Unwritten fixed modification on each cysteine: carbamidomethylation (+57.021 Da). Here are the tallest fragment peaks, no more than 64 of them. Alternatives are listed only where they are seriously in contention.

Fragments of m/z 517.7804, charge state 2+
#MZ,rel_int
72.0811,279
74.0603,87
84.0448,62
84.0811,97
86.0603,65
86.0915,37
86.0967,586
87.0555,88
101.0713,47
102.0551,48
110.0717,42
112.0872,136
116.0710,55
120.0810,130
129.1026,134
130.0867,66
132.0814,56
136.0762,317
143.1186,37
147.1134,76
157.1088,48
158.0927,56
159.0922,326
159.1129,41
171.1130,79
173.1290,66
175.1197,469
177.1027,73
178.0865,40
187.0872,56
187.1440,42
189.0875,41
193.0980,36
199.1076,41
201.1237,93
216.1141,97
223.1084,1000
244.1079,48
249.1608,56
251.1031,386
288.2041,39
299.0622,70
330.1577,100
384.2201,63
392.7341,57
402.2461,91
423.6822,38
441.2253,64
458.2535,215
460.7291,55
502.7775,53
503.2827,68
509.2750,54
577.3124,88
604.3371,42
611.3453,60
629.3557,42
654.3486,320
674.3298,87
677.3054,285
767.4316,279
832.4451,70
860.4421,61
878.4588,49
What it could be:
* SYLGRPWR | very likely
Chemical formula: C48H71N15O11
Calculated monoisotopic mass: 1033.5457 Da
Precursor mass error: +0.5 ppm
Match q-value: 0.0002
Measured neutral mass: 1033.546 Da
Order not fixed by the main ion series: S1-Y2, L3-R5, P6-W7
Assigned peaks:
175.1197  y1+
458.2535  y3+
392.7341  y6++
251.1031  b2+
577.3124  b5+
860.4421  b7+
157.1088  y1-H2O+
158.0927  y1-NH3+
441.2253  y3-NH3+
654.3486  y5-NH3+
767.4316  y6-NH3+
384.2201  y6-NH3++
223.1084  a2+
832.4451  a7+
143.1186  int(LG-CO)
171.1130  int(LG)
86.0967  Imm-L/I
112.0872  Imm-R-NH3
136.0762  Imm-Y
159.0922  Imm-W

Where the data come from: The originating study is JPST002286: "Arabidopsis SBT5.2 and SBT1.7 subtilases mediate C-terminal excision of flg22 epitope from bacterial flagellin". Enzymatic digestion was performed using trypsin. Recorded with HCD fragmentation (instrument: Q Exactive).